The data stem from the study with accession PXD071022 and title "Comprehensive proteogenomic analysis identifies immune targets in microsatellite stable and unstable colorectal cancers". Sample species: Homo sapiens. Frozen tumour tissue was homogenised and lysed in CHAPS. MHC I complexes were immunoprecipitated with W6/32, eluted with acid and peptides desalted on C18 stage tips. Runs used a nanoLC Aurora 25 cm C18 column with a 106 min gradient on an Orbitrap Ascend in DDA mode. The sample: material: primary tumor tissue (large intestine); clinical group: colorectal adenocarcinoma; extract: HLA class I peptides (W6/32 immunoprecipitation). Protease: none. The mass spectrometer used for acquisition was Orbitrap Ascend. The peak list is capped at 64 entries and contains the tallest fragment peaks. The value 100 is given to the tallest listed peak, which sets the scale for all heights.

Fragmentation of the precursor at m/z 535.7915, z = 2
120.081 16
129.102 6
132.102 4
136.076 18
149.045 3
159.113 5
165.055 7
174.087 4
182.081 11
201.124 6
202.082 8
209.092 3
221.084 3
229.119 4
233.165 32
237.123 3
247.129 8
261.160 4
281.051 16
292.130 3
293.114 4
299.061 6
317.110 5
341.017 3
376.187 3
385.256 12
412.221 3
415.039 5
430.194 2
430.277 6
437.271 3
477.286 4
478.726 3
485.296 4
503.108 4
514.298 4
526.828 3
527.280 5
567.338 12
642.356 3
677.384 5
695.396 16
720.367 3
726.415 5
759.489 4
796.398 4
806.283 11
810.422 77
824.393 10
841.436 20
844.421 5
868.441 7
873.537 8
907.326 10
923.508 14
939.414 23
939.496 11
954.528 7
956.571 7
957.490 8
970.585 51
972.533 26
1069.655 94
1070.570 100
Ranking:
1. FIDQHRAAL - 0.99
PTMs: none | Formula: C48H75N15O13 | Mass error: +1.5 ppm | Intensity explained: 38% | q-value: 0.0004 | Organism: Homo sapiens | Observed mass: 1069.568 Da | Order not fixed by the main ion series: R6-A7
Fragment annotation:
120.08  imm F
132.10  y1
233.17  a2
261.16  b2
376.19  b3
430.28  y4
527.28  parent-NH3^2
567.34  y5
695.40  y6
810.42  y7
868.44  b7
923.51  y8
1070.57  parent
Probably mixed in: EPSDQEPRL, charge 2, m/z 535.76; its peaks: y3 385.26, y4 514.30, y5 642.36, y7 844.42, b8 939.41